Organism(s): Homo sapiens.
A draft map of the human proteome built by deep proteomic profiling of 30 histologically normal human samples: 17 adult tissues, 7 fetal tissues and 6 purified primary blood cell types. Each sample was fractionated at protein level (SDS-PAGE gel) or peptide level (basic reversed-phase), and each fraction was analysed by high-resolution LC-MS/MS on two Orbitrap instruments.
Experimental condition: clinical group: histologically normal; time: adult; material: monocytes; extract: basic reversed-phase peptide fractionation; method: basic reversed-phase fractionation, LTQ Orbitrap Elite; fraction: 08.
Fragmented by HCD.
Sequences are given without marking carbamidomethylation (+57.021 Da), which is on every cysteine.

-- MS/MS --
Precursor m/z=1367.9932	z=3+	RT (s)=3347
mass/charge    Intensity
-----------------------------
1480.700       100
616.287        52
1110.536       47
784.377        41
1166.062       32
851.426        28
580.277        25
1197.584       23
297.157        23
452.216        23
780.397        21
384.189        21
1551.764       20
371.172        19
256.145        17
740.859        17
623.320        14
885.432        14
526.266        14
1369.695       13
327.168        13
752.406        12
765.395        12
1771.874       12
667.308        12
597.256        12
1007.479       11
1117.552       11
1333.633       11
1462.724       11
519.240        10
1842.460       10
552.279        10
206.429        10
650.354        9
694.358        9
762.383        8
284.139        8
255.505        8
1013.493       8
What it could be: {"AAPAQSPAAPDPEASPLAEPPQEQSLAPWSPQTPAPPCSR": "90%"}
Modified residues: only the fixed ones
Chemical formula: C179H273N49O60S
Calculated monoisotopic mass: 4100.9538 Da
Precursor mass error: +1.0 ppm
Cleavages seen: 15 of 39
Observed mass: 4100.958 Da
Order not shown by the fragments: A1-S6, P10-E19, P21-L26, P28-W29, P34-A35, P37-R40
Explained peaks:
ion	m/z
y4	519.240
y5 +P	616.287
y7 +PA	784.377
y8 +T	885.432
y9 +Q	1013.493
y10 +P	1110.536
y11 +S	1197.584
y13 +PW	1480.700
y13^2+	740.859
y14 +A	1551.764
y20^2+	1117.552
y21^2+ +P	1166.062
b6	526.266
b7 +P	623.320
b8 +A	694.358
b9 +A	765.395
b19	1771.874
y7-NH3^2+	384.189
y13-H2O	1462.724
internal PW-CO	256.145
internal PW	284.139
internal PAQ	297.157
internal PQT	327.168
internal PWS	371.172
internal EPPQ	452.216
internal PAQSPA	552.279
internal PPQEQ	580.277
internal PDPEAS	597.256
internal PPQEQS	667.308